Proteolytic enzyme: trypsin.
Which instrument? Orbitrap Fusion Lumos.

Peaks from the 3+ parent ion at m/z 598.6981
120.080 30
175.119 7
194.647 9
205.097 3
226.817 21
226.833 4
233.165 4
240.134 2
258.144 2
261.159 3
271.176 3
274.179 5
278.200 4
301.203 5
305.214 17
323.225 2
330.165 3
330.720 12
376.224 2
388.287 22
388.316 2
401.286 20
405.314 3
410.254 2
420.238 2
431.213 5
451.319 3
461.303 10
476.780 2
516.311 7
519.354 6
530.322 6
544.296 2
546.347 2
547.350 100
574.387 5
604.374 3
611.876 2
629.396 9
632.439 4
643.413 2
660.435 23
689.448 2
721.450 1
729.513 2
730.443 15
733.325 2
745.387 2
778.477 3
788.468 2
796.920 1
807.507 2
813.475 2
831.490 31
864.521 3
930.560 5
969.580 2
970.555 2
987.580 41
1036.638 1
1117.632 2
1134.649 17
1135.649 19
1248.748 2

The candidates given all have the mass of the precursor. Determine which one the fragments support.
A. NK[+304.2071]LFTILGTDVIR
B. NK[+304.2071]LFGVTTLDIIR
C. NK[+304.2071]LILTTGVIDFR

B - NK[+304.2071]LFGVTTLDIIR.

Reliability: 0.99
Fragment ions: 175.119 y1, 401.286 y3, 516.311 y4, 629.396 y5, 730.443 y6, 831.490 y7, 930.560 y8, 987.580 y9, 1134.649 y10, 547.350 b2, 274.179 b2++, 660.435 b3, 330.720 b3++, 807.507 b4, 864.521 b5, 271.176 y2-NH3, 813.475 y7-H2O, 970.555 y9-NH3, 1117.632 y10-NH3, 530.322 b2-NH3, 643.413 b3-NH3, 519.354 a2, 632.439 a3, 205.097 internal FG, 233.165 internal LF-CO, 240.134 internal GVT-H2O, 258.144 internal GVT, 261.159 internal LF, 330.165 internal TLD, 431.213 internal TTLD, 120.080 imm. F, 305.214 whole tag, 1135.649 y10 isotope